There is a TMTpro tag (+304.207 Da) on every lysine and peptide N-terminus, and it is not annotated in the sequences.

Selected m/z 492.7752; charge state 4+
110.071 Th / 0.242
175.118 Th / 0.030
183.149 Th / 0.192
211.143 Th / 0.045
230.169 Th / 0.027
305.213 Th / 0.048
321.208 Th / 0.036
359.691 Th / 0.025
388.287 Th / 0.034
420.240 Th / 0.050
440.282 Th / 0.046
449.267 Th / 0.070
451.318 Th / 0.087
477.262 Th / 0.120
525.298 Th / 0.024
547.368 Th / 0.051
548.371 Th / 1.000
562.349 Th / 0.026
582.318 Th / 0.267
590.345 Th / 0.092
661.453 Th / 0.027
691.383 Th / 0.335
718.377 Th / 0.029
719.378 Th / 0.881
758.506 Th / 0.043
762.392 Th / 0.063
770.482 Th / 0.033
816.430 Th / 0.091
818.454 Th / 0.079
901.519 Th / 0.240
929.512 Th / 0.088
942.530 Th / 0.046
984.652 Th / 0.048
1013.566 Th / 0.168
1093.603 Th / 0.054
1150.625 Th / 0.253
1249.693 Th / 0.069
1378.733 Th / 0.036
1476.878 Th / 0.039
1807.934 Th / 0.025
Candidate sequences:
#1 DGIEVHAGDKYR [confident]
Modified residues: only the fixed ones
Mass error: -0.2 ppm
Bonds covered: 9 of 11
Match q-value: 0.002
Protein: Titin (Ttn, A2ASS6)
Location: 2216-2227
Taxon: Mus musculus
Precursor neutral mass: 1967.072 Da
Residues the ladder does not order: G8-D9, K10-Y11
Peak identities:
Imm-H 110.071
y1 175.118
intact tag 305.213
b1 420.240
a2 449.267
b2 477.262
a3 562.349
b3 590.345
y3 770.482
b5 818.454
y5 942.530
y6 1013.566
y7 1150.625
y8 1249.693
y9 1378.733

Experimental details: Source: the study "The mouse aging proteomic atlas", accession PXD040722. organism=Mus musculus. The sample: strain: C57BL/6J; genotype: wild type; mixed in run: ages 6, 15, 24 and 30 months. The digestion used trypsin. The spectra were recorded on Orbitrap Fusion Lumos.